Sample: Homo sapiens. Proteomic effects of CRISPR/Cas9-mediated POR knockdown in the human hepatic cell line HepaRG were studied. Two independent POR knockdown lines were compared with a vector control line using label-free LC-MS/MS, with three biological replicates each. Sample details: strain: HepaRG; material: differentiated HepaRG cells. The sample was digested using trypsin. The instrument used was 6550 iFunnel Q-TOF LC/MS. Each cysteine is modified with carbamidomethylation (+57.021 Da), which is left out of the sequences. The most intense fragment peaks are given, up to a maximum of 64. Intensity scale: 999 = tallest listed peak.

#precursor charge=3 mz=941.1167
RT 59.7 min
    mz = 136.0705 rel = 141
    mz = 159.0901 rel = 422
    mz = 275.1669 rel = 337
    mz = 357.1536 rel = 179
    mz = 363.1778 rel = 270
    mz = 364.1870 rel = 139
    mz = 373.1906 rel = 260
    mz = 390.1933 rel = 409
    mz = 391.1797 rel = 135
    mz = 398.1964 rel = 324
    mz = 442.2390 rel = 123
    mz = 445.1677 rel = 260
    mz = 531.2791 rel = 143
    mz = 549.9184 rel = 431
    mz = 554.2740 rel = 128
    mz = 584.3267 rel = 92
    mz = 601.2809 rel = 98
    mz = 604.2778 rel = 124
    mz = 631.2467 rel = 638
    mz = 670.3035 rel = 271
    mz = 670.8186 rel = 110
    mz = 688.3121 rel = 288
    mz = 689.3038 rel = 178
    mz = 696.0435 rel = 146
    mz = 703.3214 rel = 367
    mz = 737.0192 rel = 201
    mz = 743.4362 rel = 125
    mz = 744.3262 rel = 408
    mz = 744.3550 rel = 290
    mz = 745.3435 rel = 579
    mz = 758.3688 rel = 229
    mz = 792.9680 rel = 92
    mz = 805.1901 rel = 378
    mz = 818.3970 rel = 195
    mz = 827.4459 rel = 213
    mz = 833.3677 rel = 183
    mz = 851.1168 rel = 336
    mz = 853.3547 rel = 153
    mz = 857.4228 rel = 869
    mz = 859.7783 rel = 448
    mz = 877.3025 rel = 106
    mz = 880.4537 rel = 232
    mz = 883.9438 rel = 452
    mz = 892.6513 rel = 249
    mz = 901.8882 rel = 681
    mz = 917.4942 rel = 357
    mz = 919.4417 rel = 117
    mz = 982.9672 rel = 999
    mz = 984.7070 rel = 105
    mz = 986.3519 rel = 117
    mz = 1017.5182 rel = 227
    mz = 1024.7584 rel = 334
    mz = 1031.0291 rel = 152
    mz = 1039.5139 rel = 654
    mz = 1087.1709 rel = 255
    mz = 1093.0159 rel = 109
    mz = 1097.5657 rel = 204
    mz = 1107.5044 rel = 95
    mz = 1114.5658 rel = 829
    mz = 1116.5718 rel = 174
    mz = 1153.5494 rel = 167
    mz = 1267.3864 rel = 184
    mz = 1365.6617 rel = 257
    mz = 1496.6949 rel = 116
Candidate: [Gln->pyro-Glu]-QEFGWLIPMQLMSYPLSEGQLDQK
Assignment confidence: 90%
PTMs: cyclisation to pyroglutamate on the N-terminus | Error: -7.8 ppm | Bond coverage: 8 of 23 | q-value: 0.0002 | Protein's organism: Homo sapiens
Fragment matches: 275.1669 y2, 390.1933 y3, 1017.5182 y9, 1114.5658 y10, 982.9672 y17^2+, 1039.5139 y18^2+, 445.1677 b4, 631.2467 b5, 744.3262 b6, 857.4228 b7, 357.1536 int PMQ, 601.2809 int PMQLM, 688.3121 int PMQLMS, 159.0901 imm(W)